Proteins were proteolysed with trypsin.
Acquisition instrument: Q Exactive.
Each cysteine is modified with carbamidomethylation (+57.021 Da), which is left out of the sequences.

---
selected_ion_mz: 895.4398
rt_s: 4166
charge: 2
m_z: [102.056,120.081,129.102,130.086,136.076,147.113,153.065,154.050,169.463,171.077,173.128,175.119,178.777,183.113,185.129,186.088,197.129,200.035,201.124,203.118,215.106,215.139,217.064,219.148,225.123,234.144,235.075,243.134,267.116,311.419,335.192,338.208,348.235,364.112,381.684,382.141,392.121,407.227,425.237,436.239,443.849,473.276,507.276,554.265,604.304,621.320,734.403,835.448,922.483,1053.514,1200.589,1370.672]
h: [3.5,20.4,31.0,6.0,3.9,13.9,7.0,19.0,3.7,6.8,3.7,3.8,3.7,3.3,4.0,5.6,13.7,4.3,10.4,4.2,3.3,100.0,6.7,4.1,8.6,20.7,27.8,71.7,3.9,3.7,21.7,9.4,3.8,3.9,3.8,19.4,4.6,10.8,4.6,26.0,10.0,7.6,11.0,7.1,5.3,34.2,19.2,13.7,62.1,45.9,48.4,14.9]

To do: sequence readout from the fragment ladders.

A precursor at m/z 895.4398 with charge 2+ means a neutral mass of 1788.865 Da.

y ions: C-terminus first, starting mass water plus a proton (19.018):
y1 147.113: +128.095 = K
y2 234.144: +87.031 = S
y3 335.192: +101.048 = T
y4 436.239: +101.047 = T
y5 507.276: +71.037 = A
y6 621.320: +114.044 = N
y7 734.403: +113.083 = L/I
y8 835.448: +101.045 = T
y9 922.483: +87.035 = S
y10 1053.514: +131.031 = M
y11 1200.589: +147.075 = F
Taking the last y ion from MH+ leaves 589.28 = a gap, left open

Partial sequence: [589.28]FMSTLNATTSK. Leu and Ile weigh the same, so both are written L.

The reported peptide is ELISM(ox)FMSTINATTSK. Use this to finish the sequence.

589.28 Da is ELISM(ox), whose residues add up to 589.278.
The peptide's calculated mass is 1788.864 Da.

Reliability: 0.99
What each peak is:
* 215.14 = a2
* 243.13 = b2
* 922.48 = y9
* 1200.59 = y11
* 1053.51 = y10
* 621.32 = y6
* 129.10 = y1-H2O
* 235.08 = internal SM(ox)
* 436.24 = y4
* 335.19 = y3
* 234.14 = y2
* 120.08 = imm. F
* 382.14 = internal SM(ox)F
* 734.40 = y7
* 147.11 = y1
* 835.45 = y8
* 507.28 = y5
* 201.12 = internal IS
* 338.21 = b3-H2O
* 225.12 = b2-H2O
* 217.06 = internal SM(ox)-H2O
* 130.09 = y1-NH3
* 186.09 = internal NA
* 425.24 = b4-H2O
* 173.13 = internal IS-CO
* 102.06 = a1
* 183.11 = internal IS-H2O